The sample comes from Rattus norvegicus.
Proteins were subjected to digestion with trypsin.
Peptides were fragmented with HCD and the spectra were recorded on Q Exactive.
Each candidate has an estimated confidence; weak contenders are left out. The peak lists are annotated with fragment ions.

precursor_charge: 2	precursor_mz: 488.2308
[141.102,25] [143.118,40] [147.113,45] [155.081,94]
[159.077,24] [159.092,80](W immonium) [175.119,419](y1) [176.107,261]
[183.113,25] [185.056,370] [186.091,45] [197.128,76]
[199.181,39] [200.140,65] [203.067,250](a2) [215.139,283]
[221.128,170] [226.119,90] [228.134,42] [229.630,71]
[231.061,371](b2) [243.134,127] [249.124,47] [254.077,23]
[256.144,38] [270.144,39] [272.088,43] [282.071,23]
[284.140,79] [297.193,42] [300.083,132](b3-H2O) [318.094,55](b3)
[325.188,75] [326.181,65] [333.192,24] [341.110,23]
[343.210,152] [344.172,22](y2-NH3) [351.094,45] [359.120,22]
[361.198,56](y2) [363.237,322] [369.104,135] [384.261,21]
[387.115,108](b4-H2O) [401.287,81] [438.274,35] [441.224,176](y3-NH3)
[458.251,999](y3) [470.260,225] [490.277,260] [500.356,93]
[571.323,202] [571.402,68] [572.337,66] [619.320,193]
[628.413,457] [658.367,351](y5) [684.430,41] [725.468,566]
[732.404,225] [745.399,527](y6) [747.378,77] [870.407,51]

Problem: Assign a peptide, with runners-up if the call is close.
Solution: DN[Deamidated]SSLPWR 0.98